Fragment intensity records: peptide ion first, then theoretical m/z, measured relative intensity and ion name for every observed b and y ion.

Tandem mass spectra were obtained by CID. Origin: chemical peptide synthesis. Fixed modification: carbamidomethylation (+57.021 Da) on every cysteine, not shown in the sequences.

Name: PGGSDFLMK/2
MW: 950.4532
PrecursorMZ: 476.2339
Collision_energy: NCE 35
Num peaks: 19
147.113 5 y1
155.081 7 b2
212.103 3 b3
269.657 1 y4++
278.153 13 y2
299.135 4 b4
327.170 1 y5++
370.686 1 y6++
391.237 5 y3
399.197 1 y7++
414.162 42 b5
538.306 52 y4
561.230 6 b6
653.333 6 y5
674.314 16 b7
740.365 6 y6
797.386 50 y7
805.355 12 b8
854.408 100 y8

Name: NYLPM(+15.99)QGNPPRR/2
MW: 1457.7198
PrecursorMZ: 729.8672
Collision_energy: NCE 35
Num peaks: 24
278.114 34 b2
331.220 15 y2
391.198 78 b3
412.728 12 y7++
428.273 25 y3
486.246 17 y8++
488.250 43 b4
525.326 53 y4
534.772 79 y9++
591.314 100 y10++
635.286 21 b5
639.369 25 y5
672.846 47 y11++
696.390 49 y6
763.344 3 b6
820.366 13 b7
824.449 18 y7
934.409 23 b8
971.484 9 y8
1031.462 8 b9
1068.537 26 y9
1128.514 4 b10
1181.621 7 y10
1284.615 53 b11

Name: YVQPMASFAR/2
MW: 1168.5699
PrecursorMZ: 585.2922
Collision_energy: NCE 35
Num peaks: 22
175.119 3 y1
246.156 4 y2
263.139 12 b2
276.150 1 y5++
341.671 6 y6++
390.197 2 y7++
391.198 42 b3
393.224 7 y3
454.226 33 y8++
480.257 13 y4
488.250 2 b4
503.761 3 y9++
551.294 6 y5
619.291 2 b5
682.334 4 y6
690.328 5 b6
777.360 1 b7
779.387 100 y7
907.445 20 y8
924.428 3 b8
995.466 3 b9
1006.514 1 y9

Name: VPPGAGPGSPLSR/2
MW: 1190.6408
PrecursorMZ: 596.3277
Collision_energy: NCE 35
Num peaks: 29
175.119 1 y1
197.128 5 b2
262.151 1 y2
294.181 1 b3
308.674 1 y6++
351.203 1 b4
357.201 1 y7++
375.235 1 y3
421.230 1 y9++
422.240 8 b5
449.741 1 y10++
472.288 3 y4
479.261 5 b6
498.267 45 y11++
546.793 100 y12++
559.320 1 y5
576.314 1 b7
616.341 1 y6
633.336 1 b8
713.394 7 y7
720.367 2 b9
770.416 11 y8
817.420 1 b10
841.453 2 y9
898.474 3 y10
930.504 1 b11
995.527 55 y11
1017.536 1 b12
1092.580 1 y12

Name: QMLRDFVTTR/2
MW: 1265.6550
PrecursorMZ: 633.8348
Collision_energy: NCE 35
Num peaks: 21
260.106 8 b2
276.167 6 y2
312.179 5 y5++
373.190 8 b3
377.214 15 y3
396.197 2 b6++
445.731 5 b7++
476.283 13 y4
504.285 17 y8++
529.292 23 b4
569.805 30 y9++
623.351 100 y5
644.318 57 b5
738.378 32 y6
791.387 9 b6
890.455 19 b7
894.479 3 y7
991.503 17 b8
1007.563 3 y8
1092.551 20 b9
1138.604 6 y9

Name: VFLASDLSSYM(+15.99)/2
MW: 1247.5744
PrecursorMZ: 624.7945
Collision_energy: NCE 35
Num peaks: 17
247.144 7 b2
329.117 10 y2
360.228 9 b3
416.149 15 y3
431.265 9 b4
503.181 44 y4
518.297 7 b5
616.265 53 y5
633.324 4 b6
731.292 14 y6
746.408 57 b7
818.324 16 y7
833.440 18 b8
889.361 12 y8
920.472 5 b9
1002.445 5 y9
1083.536 100 b10

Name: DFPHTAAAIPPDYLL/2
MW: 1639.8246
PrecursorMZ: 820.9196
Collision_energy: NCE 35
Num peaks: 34
245.186 1 y2
263.103 1 b2
360.155 1 b3
370.672 1 b7++
406.190 1 b8++
408.249 1 y3
497.214 1 b4
511.259 1 b10++
523.276 1 y4
598.262 1 b5
617.299 2 b12++
620.329 3 y5
641.346 2 y12++
669.299 2 b6
689.872 12 y13++
698.830 13 b13++
717.382 100 y6
740.336 5 b7
755.372 33 b14++
763.406 13 y14++
811.373 18 b8
830.466 3 y7
901.503 2 y8
924.457 95 b9
972.540 2 y9
1021.510 2 b10
1043.577 3 y10
1118.563 1 b11
1144.625 1 y11
1233.590 1 b12
1281.684 1 y12
1378.737 1 y13
1396.653 2 b13
1509.737 1 b14

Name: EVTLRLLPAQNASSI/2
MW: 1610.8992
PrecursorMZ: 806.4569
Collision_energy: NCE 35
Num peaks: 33
229.118 1 b2
306.166 1 y3
330.166 1 b3
377.203 1 y4
443.250 1 b4
461.790 1 b8++
491.246 2 y5
497.308 1 b9++
561.338 1 b10++
585.336 1 y11++
599.351 2 b5
618.359 1 b11++
619.305 3 y6
653.878 9 b12++
690.342 1 y7
692.401 1 y13++
697.394 8 b13++
712.435 5 b6
740.910 8 b14++
787.394 67 y8
825.519 100 b7
900.479 5 y9
922.572 1 b8
993.609 4 b9
1013.563 2 y10
1121.668 7 b10
1169.664 1 y11
1235.711 2 b11
1282.748 1 y12
1306.748 3 b12
1383.795 1 y13
1393.780 1 b13
1480.812 1 b14

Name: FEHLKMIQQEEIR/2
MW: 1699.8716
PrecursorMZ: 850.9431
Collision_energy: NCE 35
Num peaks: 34
277.118 1 b2
288.203 11 y2
414.177 36 b3
417.246 7 y3
450.244 1 b7++
458.248 1 y7++
514.273 2 b8++
523.769 1 y8++
527.261 28 b4
546.288 6 y4
578.303 1 b9++
587.816 5 y9++
642.824 1 b10++
644.358 7 y10++
655.356 10 b5
674.347 14 y5
707.345 2 b11++
712.888 85 y11++
763.887 1 b12++
777.409 6 y12++
786.397 33 b6
802.405 36 y6
899.481 20 b7
915.489 51 y7
1027.539 7 b8
1046.530 100 y8
1155.598 5 b9
1174.625 83 y9
1284.641 6 b10
1287.709 25 y10
1413.683 12 b11
1424.768 2 y11
1526.767 5 b12
1553.810 1 y12

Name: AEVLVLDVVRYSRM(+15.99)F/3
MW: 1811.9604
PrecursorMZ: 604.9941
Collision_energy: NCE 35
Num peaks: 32
201.087 8 b2
235.115 1 y3++
300.155 11 b3
313.122 1 y2
360.163 1 y5++
413.239 7 b4
438.213 4 y6++
469.223 2 y3
487.747 3 y7++
512.308 8 b5
537.282 3 y8++
547.832 6 b10++
556.255 3 y4
594.795 8 y9++
625.392 4 b6
629.364 1 b11++
651.337 40 y10++
672.880 1 b12++
700.871 60 y11++
719.318 4 y5
740.419 1 b7
750.930 3 b13++
757.413 75 y12++
806.948 100 y13++
824.448 5 b14++
839.487 1 b8
871.469 1 y14++
875.419 1 y6
938.556 1 b9
974.488 1 y7
1094.657 1 b10
1257.720 1 b11

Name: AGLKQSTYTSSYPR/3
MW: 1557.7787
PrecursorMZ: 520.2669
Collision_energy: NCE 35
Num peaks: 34
175.119 5 y1
185.626 1 b4++
218.121 1 y3++
242.150 3 b3
272.172 29 y2
293.171 1 b6++
305.153 11 y5++
343.695 12 b7++
355.677 50 y6++
370.245 4 b4
425.227 31 b8++
435.235 63 y3
437.209 29 y7++
487.733 12 y8++
498.303 11 b5
519.267 1 b10++
522.267 12 y4
531.249 2 y9++
585.336 8 b6
595.278 2 y10++
609.299 100 y5
644.314 16 b12++
659.325 4 y11++
686.383 40 b7
692.841 6 b13++
710.347 67 y6
715.867 2 y12++
744.378 1 y13++
849.446 39 b8
873.410 12 y7
950.494 8 b9
974.458 1 y8
1037.526 1 b10
1124.558 1 b11

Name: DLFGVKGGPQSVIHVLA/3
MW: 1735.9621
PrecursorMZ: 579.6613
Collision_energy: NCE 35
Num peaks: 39
203.139 2 y2
220.137 1 y4++
229.118 12 b2
302.207 1 y3
326.213 1 y6++
359.200 1 b7++
376.187 8 b3
433.208 4 b4
436.237 2 b9++
439.266 2 y4
482.285 4 y9++
500.267 5 b10++
532.277 7 b5
539.306 3 y11++
543.783 14 b11++
552.350 40 y5
593.317 4 b12++
603.354 9 y12++
649.859 4 b13++
651.419 3 y6
652.888 6 y13++
660.372 2 b6
681.399 52 y14++
717.393 1 b7
718.388 2 b14++
738.451 7 y7
754.933 100 y15++
767.922 31 b15++
774.414 4 b8
811.475 2 y16++
824.464 34 b16++
866.509 1 y8
871.467 1 b9
963.562 1 y9
999.526 1 b10
1020.584 1 y10
1077.605 1 y11
1086.558 1 b11
1185.626 1 b12

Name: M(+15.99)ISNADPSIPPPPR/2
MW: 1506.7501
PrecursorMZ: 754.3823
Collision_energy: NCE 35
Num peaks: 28
261.127 2 b2
272.172 1 y2
348.159 1 b3
369.224 1 y3
382.227 1 y7++
430.753 1 y8++
462.202 1 b4
466.277 2 y4
488.267 1 y9++
533.239 6 b5
563.330 100 y5
624.323 2 y12++
648.266 10 b6
676.414 2 y6
745.319 22 b7
763.446 1 y7
832.351 1 b8
860.499 14 y8
945.435 70 b9
975.526 5 y9
1042.487 2 b10
1046.563 2 y10
1139.540 1 b11
1160.606 2 y11
1236.593 1 b12
1247.638 3 y12
1333.646 1 b13
1360.722 1 y13